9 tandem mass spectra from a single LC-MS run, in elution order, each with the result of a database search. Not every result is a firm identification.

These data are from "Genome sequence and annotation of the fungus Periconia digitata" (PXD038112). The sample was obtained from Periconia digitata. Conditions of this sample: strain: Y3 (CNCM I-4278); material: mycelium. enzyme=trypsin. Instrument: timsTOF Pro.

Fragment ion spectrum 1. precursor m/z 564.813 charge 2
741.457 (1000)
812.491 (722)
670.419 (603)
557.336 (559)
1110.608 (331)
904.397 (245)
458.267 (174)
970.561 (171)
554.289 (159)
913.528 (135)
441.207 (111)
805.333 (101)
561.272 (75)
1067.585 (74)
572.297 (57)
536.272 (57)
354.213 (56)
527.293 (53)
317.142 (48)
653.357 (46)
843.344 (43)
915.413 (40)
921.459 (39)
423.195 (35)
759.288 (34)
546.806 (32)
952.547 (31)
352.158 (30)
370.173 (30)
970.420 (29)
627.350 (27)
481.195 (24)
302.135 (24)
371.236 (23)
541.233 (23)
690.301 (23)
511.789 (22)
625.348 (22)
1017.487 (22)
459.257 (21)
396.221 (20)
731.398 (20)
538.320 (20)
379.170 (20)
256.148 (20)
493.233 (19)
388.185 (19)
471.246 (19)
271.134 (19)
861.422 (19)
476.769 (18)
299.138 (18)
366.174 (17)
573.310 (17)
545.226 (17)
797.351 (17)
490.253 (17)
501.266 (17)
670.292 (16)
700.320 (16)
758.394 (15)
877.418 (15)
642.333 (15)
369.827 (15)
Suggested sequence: GTGTAAIVSPVR
Probability: 0.99
Peak assignments: 317.142 [b4], 354.213 [y3-NH3], 370.173 [b5-H2O], 371.236 [y3], 441.207 [b6-H2O], 458.267 [y4], 554.289 [b7-H2O], 557.336 [y5], 572.297 [b7], 653.357 [b8-H2O], 670.419 [y6], 741.457 [y7], 758.394 [b9], 812.491 [y8], 913.528 [y9], 952.547 [y10-H2O], 970.561 [y10]

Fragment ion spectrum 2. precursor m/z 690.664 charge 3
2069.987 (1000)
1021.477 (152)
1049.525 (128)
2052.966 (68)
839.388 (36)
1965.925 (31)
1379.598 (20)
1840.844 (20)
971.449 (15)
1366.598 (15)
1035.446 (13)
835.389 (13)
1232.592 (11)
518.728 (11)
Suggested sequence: KTVEEDHPIPEAVDEAYK
Probability: 0.60
Peak assignments: 839.388 [b7], 971.449 [y17++], 1021.477 [y9], 1049.525 [b9], 1840.844 [y16], 2069.987 [precursor]

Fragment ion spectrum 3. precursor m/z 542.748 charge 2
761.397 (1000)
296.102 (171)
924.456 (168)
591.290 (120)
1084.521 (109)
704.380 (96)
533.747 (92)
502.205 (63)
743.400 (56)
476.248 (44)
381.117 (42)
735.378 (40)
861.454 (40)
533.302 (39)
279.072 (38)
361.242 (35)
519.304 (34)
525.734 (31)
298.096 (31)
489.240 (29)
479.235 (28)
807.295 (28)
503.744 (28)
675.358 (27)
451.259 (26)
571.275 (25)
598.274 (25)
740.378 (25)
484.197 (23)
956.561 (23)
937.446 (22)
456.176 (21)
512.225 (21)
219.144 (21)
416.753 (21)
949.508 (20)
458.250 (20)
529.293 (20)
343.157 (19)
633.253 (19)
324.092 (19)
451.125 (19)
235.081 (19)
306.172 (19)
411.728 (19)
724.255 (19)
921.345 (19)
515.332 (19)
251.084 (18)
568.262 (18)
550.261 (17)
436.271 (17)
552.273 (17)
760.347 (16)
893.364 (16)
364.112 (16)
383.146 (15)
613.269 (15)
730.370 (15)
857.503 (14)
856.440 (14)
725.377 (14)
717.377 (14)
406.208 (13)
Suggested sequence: C(cam)YGIDDTLK
Probability: 0.99
Peak assignments: 296.102 [a2], 324.092 [b2], 361.242 [y3], 381.117 [b3], 458.250 [y4-H2O], 533.747 [precursor-H2O++], 591.290 [y5], 704.380 [y6], 724.255 [b6], 743.400 [y7-H2O], 761.397 [y7], 807.295 [b7-H2O], 924.456 [y8]

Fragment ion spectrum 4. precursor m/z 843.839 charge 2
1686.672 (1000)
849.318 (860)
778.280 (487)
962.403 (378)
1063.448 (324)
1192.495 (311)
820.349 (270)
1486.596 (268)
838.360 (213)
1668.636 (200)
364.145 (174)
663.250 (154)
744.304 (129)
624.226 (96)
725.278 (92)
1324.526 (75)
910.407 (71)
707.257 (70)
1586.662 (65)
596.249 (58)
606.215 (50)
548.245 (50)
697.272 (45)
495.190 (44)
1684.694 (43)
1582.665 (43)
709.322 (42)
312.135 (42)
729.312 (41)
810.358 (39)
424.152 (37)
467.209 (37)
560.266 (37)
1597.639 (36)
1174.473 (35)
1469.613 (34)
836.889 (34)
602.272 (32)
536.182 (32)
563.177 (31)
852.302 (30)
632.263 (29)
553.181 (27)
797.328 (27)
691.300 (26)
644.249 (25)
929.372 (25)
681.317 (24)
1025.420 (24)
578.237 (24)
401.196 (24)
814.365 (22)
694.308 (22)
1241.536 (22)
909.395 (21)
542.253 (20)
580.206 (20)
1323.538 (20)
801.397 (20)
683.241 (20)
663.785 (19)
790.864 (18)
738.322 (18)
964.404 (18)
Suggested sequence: AEYMETLADDDEER
Probability: 0.99
Peak assignments: 364.145 [b3], 424.152 [int EYM], 495.190 [b4], 606.215 [b5-H2O], 624.226 [b5], 663.250 [y5], 707.257 [b6-H2O], 725.278 [b6], 778.280 [y6], 820.349 [b7-H2O], 838.360 [b7], 849.318 [y7], 909.395 [b8], 962.403 [y8], 1063.448 [y9], 1174.473 [y10-H2O], 1192.495 [y10], 1323.538 [y11], 1486.596 [y12], 1597.639 [y13-H2O], 1686.672 [precursor]

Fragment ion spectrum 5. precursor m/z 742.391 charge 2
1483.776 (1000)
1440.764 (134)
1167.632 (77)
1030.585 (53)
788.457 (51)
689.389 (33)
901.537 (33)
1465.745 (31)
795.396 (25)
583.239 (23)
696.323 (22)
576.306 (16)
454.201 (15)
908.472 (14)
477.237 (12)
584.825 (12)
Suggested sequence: (carb)-SSVHEIVLVGGSTR
Probability: 0.75
Peak assignments: 454.201 [b4], 477.237 [y5], 576.306 [y6], 583.239 [b5], 689.389 [y7], 696.323 [b6], 788.457 [y8], 795.396 [b7], 901.537 [y9], 908.472 [b8], 1030.585 [y10], 1167.632 [y11], 1483.776 [precursor]

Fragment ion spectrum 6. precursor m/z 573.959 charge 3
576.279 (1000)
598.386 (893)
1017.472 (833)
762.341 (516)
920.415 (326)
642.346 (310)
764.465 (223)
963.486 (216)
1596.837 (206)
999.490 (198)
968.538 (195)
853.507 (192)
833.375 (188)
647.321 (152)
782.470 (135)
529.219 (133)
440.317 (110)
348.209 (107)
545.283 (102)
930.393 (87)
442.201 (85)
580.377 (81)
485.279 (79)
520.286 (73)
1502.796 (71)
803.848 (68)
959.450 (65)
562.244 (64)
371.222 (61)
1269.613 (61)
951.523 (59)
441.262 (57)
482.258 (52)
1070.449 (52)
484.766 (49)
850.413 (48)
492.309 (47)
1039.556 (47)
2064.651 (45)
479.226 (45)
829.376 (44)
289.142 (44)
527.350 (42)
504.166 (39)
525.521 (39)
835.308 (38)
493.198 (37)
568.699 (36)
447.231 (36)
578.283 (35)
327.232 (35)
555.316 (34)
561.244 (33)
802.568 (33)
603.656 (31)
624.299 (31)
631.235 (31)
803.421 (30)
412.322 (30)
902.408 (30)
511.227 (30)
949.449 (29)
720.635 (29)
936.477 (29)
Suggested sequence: KVVISAPSADAPMFVMG
Probability: 0.90
Peak assignments: 327.232 [b3], 371.222 [int VISA], 412.322 [a4], 440.317 [b4], 484.766 [b10++], 520.286 [b11++], 527.350 [b5], 580.377 [b6-H2O], 598.386 [b6], 764.465 [b8-H2O], 782.470 [b8], 853.507 [b9], 968.538 [b10], 1039.556 [b11]

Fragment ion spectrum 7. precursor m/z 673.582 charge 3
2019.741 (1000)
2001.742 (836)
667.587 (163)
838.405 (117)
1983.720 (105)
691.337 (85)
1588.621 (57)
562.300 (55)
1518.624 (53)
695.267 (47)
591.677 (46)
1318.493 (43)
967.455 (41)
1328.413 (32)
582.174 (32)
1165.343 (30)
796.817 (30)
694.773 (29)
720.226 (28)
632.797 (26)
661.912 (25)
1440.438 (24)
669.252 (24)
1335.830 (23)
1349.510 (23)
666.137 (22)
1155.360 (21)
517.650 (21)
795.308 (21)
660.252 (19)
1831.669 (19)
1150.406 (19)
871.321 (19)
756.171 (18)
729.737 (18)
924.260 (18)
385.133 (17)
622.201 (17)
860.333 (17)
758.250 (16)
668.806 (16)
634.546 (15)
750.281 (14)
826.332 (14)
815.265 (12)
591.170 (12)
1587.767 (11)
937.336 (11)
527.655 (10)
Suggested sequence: EGDEAEAPAEEFEGNMLK and an iron(III) ion in place of three protons (+52.911 Da), position not fixed by the fragments
Probability: 0.40
Peak assignments: 562.300 [y5], 632.797 [y11++], 667.587 [precursor-H2O+++], 691.337 [y6], 750.281 [y13-H2O++], 838.405 [y7], 967.455 [y8], 1328.413 [b12], 1588.621 [y14]

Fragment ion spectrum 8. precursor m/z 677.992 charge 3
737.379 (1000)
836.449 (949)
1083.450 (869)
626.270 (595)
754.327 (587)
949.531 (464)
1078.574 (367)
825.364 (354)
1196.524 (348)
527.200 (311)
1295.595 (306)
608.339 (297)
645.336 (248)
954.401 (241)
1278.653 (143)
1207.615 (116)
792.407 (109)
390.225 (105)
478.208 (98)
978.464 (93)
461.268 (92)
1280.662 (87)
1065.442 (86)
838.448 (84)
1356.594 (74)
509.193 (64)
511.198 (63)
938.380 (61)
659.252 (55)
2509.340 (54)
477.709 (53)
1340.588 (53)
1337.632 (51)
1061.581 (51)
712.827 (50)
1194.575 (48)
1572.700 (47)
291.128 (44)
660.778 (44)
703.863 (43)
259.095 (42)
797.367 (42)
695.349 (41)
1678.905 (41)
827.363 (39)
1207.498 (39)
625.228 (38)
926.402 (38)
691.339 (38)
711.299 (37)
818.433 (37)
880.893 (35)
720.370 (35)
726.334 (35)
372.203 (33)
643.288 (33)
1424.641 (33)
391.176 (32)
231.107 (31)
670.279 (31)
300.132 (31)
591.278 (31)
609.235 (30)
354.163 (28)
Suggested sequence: HGMSNVQAEELVEFASGVK
Probability: 0.99
Peak assignments: 461.268 [y5], 477.709 [b9++], 509.193 [b5-H2O], 527.200 [b5], 608.339 [y6], 626.270 [b6], 695.349 [y13-NH3++], 703.863 [y13++], 712.827 [b13++], 726.334 [a7], 737.379 [y7], 754.327 [b7], 797.367 [a8], 818.433 [y8-H2O], 825.364 [b8], 836.449 [y8], 949.531 [y9], 954.401 [b9], 1065.442 [b10-H2O], 1078.574 [y10], 1083.450 [b10], 1196.524 [b11], 1207.615 [y11], 1278.653 [y12], 1295.595 [b12], 1424.641 [b13]

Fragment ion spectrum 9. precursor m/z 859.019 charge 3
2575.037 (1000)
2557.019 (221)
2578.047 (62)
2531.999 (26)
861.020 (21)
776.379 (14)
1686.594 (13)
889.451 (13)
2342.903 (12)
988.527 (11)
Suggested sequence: EGNDLYHEMQETSVIQLDGESK plus an iron(III) ion in place of three protons (+52.911 Da), site not determined
Probability: 0.40
Peak assignments: 776.379 [y7], 889.451 [y8], 988.527 [y9], 1686.594 [b14], 2575.037 [precursor]